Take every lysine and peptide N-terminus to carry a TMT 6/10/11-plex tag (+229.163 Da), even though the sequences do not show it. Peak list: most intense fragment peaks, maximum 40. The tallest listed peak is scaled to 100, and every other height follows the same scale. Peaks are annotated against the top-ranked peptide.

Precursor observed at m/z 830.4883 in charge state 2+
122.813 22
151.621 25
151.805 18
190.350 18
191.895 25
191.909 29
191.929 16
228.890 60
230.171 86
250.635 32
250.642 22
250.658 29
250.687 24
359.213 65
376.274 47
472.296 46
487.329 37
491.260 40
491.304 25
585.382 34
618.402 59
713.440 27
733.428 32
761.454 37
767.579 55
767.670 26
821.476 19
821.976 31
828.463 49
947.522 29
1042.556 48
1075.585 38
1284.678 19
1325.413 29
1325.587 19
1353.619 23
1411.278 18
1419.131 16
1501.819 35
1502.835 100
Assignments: 376.27: y1 +K | 618.40: y3 +LE | 733.43: y4 +D | 947.52: y6 +DV | 1075.59: y7 +Q | 359.21: b1 +E | 472.30: b2 +L | 585.38: b3 +L | 713.44: b4 +Q | 828.46: b5 +D | 1042.56: b7 +VD | 1284.68: b9 +LE | 821.48: parent-H2O 2+ | 821.98: parent-NH3 2+ | 230.17: intact tag
Top hit: ELLQDVDLEK, 0.99
Theoretical neutral mass: 1658.9496 Da
Precursor mass error: +7.5 ppm
Bonds covered: 8 of 9
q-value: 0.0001
Source protein: DNA-directed RNA polymerase subunit beta' (rpoC, A0A508ZAW6)
Neutral mass: 1658.962 Da
Residues the ladder does not order: L8-E9

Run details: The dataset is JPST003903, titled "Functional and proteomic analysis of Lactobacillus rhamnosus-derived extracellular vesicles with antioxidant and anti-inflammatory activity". The sample is from Lacticaseibacillus rhamnosus. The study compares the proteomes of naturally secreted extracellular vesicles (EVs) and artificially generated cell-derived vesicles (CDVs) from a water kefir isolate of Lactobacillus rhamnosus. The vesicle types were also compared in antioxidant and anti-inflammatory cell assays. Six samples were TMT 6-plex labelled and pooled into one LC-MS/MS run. Conditions of this sample: strain: BS-Pro-8 (KCTC 15876BP); material: bacterial vesicles (extracellular vesicles and cell-derived vesicles, pooled); method: TMT 6-plex, nano-LC C18, Orbitrap Exploris 480; tmt channels: extracellular vesicles and cell-derived vesicles. enzyme=trypsin. These are HCD spectra.